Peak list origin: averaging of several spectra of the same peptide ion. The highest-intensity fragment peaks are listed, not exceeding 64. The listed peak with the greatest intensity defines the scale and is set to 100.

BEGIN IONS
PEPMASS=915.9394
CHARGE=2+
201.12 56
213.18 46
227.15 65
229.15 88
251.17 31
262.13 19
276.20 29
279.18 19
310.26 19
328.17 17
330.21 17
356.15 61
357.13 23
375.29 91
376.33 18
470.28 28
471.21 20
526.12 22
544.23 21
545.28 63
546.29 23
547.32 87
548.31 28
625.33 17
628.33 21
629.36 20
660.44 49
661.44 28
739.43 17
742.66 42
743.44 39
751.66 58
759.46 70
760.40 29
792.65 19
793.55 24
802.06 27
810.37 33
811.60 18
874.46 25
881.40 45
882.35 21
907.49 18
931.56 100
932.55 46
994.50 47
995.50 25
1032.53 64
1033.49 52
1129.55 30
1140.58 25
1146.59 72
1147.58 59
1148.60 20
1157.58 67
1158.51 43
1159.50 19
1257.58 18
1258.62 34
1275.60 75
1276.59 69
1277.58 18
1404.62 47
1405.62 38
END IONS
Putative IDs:
1. VETPEENTGDVIGDLSR (prob. 99%)
Modified residues: none
Chemical formula: C75H123N21O32
Intensity explained: 54%
Backbone bonds with an ion: 13 of 16
Source protein: Elongation factor G (fusA, P0A6M8)
Protein positions: 621-637
Protein's organism: Escherichia coli
Interpreted peaks: 201.12 (a2); 229.15 (b2); 262.13 (y2); 330.21 (b3); 375.29 (y3); 376.33 (y3 13C); 547.32 (y5); 548.31 (y5 13C); 660.44 (y6); 751.66 (y14++); 759.46 (y7); 760.40 (y7 13C); 802.06 (y15++); 874.46 (y8); 931.56 (y9); 932.55 (y9 13C); 1032.53 (y10); 1033.49 (y10 13C); 1129.55 (y11-NH3); 1146.59 (y11); 1147.58 (y11 13C); 1257.58 (y12-H2O); 1275.60 (y12); 1276.59 (y12 13C); 1404.62 (y13); 1405.62 (y13 13C)

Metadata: The biological source of the sample is Escherichia coli. Dissociation method: HCD. The fragment scans are low resolution (about ±0.5 m/z).